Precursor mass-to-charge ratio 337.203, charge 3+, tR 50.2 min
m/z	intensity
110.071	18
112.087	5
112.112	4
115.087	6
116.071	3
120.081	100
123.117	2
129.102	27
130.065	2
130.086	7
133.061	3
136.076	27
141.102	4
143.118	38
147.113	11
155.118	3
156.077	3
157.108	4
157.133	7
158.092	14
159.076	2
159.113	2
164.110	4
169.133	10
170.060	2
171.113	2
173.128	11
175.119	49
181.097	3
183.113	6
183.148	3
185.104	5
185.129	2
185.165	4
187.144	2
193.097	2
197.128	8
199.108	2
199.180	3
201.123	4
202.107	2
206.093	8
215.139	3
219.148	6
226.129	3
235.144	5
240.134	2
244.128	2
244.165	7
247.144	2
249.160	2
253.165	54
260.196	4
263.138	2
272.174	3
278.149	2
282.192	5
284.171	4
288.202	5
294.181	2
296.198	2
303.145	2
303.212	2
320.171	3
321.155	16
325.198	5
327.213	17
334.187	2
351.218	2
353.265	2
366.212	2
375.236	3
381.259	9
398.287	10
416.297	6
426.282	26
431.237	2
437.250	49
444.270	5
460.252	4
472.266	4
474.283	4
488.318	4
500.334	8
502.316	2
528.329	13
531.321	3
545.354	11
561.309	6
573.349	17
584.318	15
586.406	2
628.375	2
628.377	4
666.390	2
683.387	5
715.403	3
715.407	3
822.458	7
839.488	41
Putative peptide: (+57.02)-LRVFVYR
Conf.: 0.80
Competing matches: another sequence or form, 0.20
Marked peaks: 120.081 -> F immonium, 437.250 -> y3+, 175.119 -> y1+, 839.488 -> y6+, 143.118 -> a1+, 136.076 -> Y immonium, 426.282 -> b3+, 573.349 -> b4+, 327.213 -> b2+, 321.155 -> y2-NH3+, 584.318 -> y4+, 158.092 -> y1-NH3+, 545.354 -> a4+, 398.287 -> a3+, 822.458 -> y6-NH3+, 219.148 -> int(VF-CO), 235.144 -> int(VY-CO), 112.087 -> R-NH3 immonium, 683.387 -> y5+, 164.110 -> b2++, 157.108 -> y1-H2O+, 320.171 -> y2-H2O+, 502.316 -> int(RVFV), 247.144 -> int(VF), 263.138 -> int(VY), 171.113 -> b1+

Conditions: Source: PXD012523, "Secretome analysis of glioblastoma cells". Sampled organism(s): Homo sapiens. Sample details: strain: LN308 glioblastoma cell line; material: conditioned medium (secretome); medium: serum-free DMEM; extract: ethanol-precipitated proteins, tryptic digest. Digested with trypsin. Spectra from Q Exactive.